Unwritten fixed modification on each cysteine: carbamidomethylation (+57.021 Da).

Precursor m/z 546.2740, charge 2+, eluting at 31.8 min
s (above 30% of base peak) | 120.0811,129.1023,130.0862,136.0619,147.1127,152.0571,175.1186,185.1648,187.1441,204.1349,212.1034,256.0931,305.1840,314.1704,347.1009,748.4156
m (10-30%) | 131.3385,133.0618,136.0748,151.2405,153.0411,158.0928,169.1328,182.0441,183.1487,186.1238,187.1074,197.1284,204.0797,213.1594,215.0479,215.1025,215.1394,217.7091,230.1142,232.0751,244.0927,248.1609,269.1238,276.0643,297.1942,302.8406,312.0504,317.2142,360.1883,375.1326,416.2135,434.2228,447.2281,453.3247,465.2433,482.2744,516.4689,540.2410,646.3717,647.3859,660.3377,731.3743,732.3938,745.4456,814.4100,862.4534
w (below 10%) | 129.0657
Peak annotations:
mz,ion
147.1127,y(1)+ +K
204.1349,y(2)+ +G
305.1840,y(3)+ +T
434.2228,y(4)+ +E
646.3717,y(6)+ +VL
745.4456,y(7)+ +V
232.0751,b(2)+ +AC
347.1009,b(3)+ +D
129.1023,y(1)-H2O+
130.0862,y(1)-NH3+
186.1238,y(2)-H2O+
187.1074,y(2)-NH3+
416.2135,y(4)-H2O+
204.0797,a(2)+
314.1704,internal-DVV
375.1326,internal-CDV
Top candidate: ACDVVLETGK
Confidence: 99%
Not ruled out: n/a
Mods: only the fixed ones | Intensity explained: 33% | Backbone bonds with an ion: 7 of 9 | Protein match: Aspartate ammonia-lyase (aspA, B4EXE5) | Species: Proteus mirabilis

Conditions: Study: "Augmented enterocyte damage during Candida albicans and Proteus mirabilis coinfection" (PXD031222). Species listed for the study: Candida albicans and Proteus mirabilis HI4320. Experimental condition: strain: HI4320; medium: KBM cell culture medium; treatment: none (unconditioned medium); time: 5 h. Digestion enzyme: trypsin. Mass spectrometer used: Q Exactive HF.